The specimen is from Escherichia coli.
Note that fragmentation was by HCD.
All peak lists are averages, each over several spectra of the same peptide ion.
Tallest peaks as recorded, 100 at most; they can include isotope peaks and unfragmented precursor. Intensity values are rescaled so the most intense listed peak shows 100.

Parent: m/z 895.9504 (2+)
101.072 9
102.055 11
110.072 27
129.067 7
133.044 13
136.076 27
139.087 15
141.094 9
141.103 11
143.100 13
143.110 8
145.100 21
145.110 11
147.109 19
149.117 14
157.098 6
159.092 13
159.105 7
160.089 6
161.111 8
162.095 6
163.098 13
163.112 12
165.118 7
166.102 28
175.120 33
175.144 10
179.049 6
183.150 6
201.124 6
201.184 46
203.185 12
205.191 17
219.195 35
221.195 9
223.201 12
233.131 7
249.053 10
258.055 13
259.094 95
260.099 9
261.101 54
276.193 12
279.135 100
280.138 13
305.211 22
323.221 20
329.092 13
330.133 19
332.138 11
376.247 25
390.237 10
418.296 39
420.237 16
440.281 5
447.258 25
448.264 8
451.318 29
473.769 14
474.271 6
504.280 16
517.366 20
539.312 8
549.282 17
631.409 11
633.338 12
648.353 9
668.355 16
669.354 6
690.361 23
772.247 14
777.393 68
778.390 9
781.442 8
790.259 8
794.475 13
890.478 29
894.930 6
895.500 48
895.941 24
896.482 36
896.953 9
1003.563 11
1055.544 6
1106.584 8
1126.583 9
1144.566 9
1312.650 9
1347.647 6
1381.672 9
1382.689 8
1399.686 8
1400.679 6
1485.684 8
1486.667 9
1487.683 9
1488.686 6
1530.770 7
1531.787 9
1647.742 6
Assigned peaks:
279.135,y_2 +PY
418.296,b_1 +[iTRAQ8plex]-I
517.366,b_2 +V
631.409,b_4 +GG
794.475,b_5 +Y
1055.544,b_7 +TC[Carbamidomethyl]
1126.583,b_8 +A
1312.650,b_10 +AN[Deamidated]
1399.686,b_11 +S
1381.672,b_11-H2O
895.941,precursor++
133.044,Imm-C(cam)
136.076,Imm-Y
305.211,whole tag
280.138,y_2 isotope
1382.689,b_11-H2O isotope
1400.679,b_11 isotope
Peptide: [iTRAQ8plex]-IVGGYTC[Carbamidomethyl]AAN[Deamidated]SIPY (confidence 0.99)
Formula: C73[13C]7H123N18[15N]O25S; Calculated mass: 1789.8863 Da; Bond coverage: 9 of 13; Residues the ladder does not order: T6-C7, A9-N10, P13-Y14